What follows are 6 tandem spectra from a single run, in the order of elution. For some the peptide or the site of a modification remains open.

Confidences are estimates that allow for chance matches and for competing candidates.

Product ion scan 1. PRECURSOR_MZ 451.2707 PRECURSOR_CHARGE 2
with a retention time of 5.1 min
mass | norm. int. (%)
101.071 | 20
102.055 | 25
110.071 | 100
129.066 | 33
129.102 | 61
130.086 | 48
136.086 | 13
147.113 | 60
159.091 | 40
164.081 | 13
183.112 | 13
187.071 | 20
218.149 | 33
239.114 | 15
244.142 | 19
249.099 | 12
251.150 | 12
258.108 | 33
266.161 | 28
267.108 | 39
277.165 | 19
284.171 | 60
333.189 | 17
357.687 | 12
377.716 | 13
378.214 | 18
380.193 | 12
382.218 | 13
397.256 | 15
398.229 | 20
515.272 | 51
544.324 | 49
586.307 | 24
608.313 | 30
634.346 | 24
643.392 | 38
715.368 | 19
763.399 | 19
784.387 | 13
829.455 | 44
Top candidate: unidentified

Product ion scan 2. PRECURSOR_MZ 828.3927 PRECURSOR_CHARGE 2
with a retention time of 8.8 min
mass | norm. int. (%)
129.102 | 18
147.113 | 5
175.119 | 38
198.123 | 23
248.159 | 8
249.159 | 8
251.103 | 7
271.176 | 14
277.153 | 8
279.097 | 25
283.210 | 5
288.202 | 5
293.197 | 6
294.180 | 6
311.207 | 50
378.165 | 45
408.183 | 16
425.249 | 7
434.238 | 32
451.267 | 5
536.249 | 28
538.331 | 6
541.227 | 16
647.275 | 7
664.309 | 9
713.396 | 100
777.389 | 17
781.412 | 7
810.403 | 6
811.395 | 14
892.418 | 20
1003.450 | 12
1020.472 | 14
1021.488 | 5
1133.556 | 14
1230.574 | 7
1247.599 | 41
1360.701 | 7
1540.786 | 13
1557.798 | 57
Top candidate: unassigned

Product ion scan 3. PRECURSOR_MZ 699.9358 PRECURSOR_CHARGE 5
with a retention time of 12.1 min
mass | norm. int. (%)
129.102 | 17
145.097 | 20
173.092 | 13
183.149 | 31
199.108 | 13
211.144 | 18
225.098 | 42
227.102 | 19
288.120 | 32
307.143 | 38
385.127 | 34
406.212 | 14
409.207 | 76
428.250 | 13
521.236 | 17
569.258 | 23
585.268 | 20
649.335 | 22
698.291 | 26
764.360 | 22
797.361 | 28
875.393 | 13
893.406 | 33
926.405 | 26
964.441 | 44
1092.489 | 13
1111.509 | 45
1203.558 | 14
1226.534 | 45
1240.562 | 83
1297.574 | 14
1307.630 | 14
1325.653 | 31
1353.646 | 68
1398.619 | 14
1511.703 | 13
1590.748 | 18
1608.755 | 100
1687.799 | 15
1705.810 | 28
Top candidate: none found

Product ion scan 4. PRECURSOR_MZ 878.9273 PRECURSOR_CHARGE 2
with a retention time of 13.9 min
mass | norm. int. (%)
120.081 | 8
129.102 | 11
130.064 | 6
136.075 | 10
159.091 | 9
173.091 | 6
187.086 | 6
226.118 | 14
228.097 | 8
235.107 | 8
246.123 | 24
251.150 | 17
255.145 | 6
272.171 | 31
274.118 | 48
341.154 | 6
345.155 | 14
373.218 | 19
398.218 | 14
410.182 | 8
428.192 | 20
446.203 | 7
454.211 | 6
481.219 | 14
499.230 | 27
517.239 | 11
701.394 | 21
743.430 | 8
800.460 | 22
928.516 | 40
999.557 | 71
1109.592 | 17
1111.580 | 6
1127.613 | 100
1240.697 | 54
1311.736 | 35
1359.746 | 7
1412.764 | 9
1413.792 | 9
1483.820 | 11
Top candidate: none found

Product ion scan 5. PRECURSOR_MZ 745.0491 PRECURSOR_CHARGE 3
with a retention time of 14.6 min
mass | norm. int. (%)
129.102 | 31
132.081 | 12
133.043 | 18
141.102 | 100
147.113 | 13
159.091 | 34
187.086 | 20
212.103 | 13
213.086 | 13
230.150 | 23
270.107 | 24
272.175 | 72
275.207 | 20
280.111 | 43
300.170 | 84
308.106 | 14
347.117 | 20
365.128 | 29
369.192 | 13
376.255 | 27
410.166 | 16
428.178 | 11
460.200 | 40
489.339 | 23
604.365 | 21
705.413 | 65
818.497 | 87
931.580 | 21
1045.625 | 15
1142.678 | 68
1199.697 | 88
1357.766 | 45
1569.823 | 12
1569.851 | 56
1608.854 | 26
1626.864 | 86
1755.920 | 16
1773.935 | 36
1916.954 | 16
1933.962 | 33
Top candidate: not identified

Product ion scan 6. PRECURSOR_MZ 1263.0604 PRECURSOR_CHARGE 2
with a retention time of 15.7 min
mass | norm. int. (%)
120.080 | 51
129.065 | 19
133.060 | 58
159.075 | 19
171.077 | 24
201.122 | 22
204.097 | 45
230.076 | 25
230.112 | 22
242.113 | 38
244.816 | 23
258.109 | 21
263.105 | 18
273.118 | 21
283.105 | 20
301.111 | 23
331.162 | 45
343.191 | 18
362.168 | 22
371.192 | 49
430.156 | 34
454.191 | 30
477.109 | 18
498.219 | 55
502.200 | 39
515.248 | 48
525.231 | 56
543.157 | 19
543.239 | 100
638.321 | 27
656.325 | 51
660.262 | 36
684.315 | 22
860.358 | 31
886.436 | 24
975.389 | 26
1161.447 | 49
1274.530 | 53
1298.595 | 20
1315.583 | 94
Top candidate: none found

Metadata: Peptides were produced with trypsin as the protease. Acquisition instrument: Orbitrap Fusion Lumos.